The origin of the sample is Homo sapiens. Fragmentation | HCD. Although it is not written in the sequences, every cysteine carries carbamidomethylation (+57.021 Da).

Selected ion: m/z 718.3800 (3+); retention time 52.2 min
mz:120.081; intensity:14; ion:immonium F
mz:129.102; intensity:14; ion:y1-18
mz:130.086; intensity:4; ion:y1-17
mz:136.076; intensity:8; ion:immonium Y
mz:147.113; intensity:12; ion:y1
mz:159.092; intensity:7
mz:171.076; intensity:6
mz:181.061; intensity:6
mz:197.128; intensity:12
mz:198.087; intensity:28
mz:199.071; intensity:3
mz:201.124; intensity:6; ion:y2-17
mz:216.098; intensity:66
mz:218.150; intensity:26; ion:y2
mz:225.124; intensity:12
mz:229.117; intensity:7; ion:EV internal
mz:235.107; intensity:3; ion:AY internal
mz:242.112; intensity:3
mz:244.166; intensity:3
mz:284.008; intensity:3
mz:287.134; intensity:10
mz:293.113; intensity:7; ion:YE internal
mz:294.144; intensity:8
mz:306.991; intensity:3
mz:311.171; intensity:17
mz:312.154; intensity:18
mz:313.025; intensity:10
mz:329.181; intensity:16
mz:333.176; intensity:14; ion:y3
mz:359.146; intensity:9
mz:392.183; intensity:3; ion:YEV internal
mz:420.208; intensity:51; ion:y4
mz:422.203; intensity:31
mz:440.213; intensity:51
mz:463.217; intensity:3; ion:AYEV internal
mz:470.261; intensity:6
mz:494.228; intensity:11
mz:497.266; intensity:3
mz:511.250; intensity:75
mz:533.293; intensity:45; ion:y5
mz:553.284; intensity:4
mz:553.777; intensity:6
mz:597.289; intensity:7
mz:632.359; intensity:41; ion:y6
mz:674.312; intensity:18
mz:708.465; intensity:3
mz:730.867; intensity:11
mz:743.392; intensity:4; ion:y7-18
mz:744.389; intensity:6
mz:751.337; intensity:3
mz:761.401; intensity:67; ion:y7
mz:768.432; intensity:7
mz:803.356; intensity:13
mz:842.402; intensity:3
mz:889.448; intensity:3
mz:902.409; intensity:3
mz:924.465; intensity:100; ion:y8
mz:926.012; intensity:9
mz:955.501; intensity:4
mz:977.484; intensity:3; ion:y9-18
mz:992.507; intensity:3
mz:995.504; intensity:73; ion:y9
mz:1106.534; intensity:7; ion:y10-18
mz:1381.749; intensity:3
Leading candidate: [+42.0106]-ERKFKQVAEAYEVLSDAK
Certainty: 0.90
Next best: none found
Modified residues: acetylation on the N-terminus | Monoisotopic mass: 2152.1164 Da | Precursor mass error: +0.8 ppm | Measured neutral mass: 2152.118 Da | Order taken from the database: E1-E9